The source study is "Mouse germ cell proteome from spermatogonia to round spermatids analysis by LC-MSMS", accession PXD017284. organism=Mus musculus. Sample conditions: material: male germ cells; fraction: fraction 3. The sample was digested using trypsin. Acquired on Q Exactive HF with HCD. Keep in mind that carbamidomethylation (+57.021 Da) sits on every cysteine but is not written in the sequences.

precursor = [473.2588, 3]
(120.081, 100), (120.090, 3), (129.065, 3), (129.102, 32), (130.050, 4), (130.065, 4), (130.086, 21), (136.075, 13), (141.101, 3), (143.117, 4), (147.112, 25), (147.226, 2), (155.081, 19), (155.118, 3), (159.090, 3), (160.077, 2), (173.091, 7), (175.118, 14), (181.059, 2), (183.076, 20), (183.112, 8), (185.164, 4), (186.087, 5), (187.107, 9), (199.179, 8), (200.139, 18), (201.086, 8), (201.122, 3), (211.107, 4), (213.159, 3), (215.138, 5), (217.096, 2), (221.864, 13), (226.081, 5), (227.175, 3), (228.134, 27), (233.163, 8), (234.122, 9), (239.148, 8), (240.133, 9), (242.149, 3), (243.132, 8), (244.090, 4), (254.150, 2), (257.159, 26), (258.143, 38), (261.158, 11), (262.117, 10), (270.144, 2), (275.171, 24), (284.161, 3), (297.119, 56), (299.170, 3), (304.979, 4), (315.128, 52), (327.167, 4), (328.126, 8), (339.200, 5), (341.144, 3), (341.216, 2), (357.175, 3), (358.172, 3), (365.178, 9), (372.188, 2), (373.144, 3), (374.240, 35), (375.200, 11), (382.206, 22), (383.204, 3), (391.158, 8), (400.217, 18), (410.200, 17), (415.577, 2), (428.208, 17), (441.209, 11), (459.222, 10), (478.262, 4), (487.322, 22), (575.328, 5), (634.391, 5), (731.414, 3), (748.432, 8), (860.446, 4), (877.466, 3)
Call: EANIIENFLVQK
Confidence in the match: 0.99
Competing matches: nothing close
Modifications: none; Molecular formula: C64H104N16O20; Calculated mass: 1416.7613 Da; Intensity explained: 74%; Bonds covered: 10 of 11; Protein's organism: Mus musculus; Precursor neutral mass: 1416.755 Da; Stretches of unproven order: E1-A2
What each peak is: y1 (147.112), y2 (275.171), y3 (374.240), y4 (487.322), y5 (634.391), y6 (748.432), y7 (877.466), b2 (201.086), b3 (315.128), b4 (428.208), y1-18 (129.102), y1-17 (130.086), y2-18 (257.159), y2-17 (258.143), y6-17 (731.414), y7-17 (860.446), b2-18 (183.076), b3-18 (297.119), b4-18 (410.200), a2 (173.091), a4 (400.217), int LV-28 (185.164), int AN (186.087), int II-28 (199.179), int NI-28 (200.139), int LV (213.159), int IE-28 (215.138), int EN-18 (226.081), int II (227.175), int NI (228.134), int FL-28 (233.163), int NF-28 (234.122), int IE (243.132), int EN (244.090), int FL (261.158), int NF (262.117), int ANI (299.170), int NII (341.216), int IEN (357.175), int NFL (375.200), int ENF (391.158), imm F (120.081)